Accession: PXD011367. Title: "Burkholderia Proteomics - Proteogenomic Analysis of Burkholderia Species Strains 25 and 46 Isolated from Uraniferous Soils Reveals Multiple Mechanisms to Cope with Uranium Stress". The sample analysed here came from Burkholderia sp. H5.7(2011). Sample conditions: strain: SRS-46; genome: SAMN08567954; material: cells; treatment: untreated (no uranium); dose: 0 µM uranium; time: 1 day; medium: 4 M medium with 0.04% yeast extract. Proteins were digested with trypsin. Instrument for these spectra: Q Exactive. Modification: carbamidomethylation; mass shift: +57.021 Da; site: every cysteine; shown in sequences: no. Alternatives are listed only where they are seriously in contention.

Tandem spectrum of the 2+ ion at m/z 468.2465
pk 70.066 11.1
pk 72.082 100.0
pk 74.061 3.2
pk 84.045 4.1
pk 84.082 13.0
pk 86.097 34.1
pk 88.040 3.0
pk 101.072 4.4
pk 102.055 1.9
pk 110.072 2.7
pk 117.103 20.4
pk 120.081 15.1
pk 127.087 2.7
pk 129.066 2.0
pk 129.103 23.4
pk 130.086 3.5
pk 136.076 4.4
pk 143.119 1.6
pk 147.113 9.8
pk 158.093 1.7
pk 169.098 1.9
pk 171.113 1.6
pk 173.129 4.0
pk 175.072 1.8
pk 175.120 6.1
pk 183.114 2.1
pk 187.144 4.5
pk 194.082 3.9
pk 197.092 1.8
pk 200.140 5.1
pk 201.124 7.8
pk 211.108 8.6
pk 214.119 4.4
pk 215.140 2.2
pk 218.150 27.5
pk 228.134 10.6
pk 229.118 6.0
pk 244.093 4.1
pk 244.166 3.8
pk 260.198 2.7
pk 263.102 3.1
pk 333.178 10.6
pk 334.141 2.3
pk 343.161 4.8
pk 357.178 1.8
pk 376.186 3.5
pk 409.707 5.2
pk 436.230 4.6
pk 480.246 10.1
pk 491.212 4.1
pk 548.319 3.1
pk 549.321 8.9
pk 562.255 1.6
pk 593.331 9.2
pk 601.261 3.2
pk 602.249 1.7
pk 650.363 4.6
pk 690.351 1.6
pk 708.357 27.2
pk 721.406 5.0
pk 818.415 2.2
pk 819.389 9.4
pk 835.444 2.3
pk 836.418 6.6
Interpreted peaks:
mz,ion
147.113,y(1)
218.150,y(2)
333.178,y(3)
480.246,y(4)
593.331,y(5)
708.357,y(6)
836.418,y(7)
228.134,b(2)
343.161,b(3)
129.103,y(1)-H2O
130.086,y(1)-NH3
201.124,y(2)-NH3
690.351,y(6)-H2O
819.389,y(7)-NH3
409.707,y(7)-H2O++
211.108,b(2)-NH3
200.140,a(2)
229.118,int. DL
244.093,int. QD
263.102,int. FD
334.141,int. FDA
357.178,int. QDL
376.186,int. DLF
491.212,int. DLFD
72.082,V immonium
84.045,Q-NH3 immonium
84.082,K-NH3 immonium
86.097,L/I immonium
88.040,D immonium
101.072,Q immonium
120.081,F immonium
Rank 1: VQDLFDAK (0.99)
Chemical formula: C42H66N10O14 | Monoisotopic mass: 934.4760 Da | Precursor error: +2.6 ppm | Explained intensity: 75%